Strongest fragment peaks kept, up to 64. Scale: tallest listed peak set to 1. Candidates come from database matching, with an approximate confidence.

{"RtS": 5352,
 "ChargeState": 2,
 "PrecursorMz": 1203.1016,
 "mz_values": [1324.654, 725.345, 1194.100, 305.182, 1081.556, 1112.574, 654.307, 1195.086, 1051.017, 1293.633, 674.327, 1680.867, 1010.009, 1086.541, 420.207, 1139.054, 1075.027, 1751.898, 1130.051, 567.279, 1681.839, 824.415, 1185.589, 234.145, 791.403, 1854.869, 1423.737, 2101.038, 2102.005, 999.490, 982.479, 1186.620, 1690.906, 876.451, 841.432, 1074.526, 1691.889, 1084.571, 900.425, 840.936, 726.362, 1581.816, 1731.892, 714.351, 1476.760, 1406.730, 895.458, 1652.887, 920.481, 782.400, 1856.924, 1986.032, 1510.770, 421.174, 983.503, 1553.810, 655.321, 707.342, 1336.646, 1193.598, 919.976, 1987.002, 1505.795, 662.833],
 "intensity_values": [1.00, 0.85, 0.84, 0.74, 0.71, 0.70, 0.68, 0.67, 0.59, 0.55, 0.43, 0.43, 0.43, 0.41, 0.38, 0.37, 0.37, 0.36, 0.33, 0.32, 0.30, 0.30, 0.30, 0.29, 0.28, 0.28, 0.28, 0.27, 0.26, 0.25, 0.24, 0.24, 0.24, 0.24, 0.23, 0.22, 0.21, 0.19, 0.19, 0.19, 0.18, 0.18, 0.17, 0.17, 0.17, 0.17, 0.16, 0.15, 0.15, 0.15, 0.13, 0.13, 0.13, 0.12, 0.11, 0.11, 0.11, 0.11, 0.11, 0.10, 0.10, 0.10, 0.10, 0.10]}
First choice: KEEMRPEVLPDVSAVASFDASK
Confidence: almost certain, 99%
Molecular formula: C104H169N27O36S
Theoretical neutral mass: 2404.1944 Da
Intensity explained: 79%
Bond coverage: 18 of 21
Fragment matches: 234.145 [y2]; 305.182 [y3]; 420.207 [y4]; 567.279 [y5]; 654.307 [y6]; 725.345 [y7]; 824.415 [y8]; 895.458 [y9]; 982.479 [y10]; 1081.556 [y11]; 1293.633 [y13]; 1406.730 [y14]; 1505.795 [y15]; 1731.892 [y17]; 1010.009 [y19++]; 1074.526 [y20++]; 1139.054 [y21++]; 674.327 [b5]; 900.425 [b7]; 999.490 [b8]; 1112.574 [b9]; 1324.654 [b11]; 662.833 [b11++]; 1423.737 [b12]; 1510.770 [b13]; 1581.816 [b14]; 791.403 [b14++]; 1680.867 [b15]; 840.936 [b15++]; 1751.898 [b16]; 876.451 [b16++]; 919.976 [b17++]; 1986.032 [b18]; 2101.038 [b19]; 1051.017 [b19++]; 1086.541 [b20++]; 1130.051 [b21++]; 707.342 [y7-H2O]; 782.400 [b14-H2O++]; 1194.100 [precursor-H2O++]; 421.174 [int. ASFD]; 841.432 [b15++ 13C]; 920.481 [b17++ 13C]; 1075.027 [y20++ 13C]

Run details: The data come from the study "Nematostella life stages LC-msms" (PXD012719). organism=Nematostella vectensis. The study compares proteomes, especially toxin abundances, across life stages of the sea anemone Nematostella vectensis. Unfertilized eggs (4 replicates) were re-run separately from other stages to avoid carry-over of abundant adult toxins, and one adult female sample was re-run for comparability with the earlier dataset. The protease here was trypsin. Instrument = Q Exactive; fragmentation = HCD.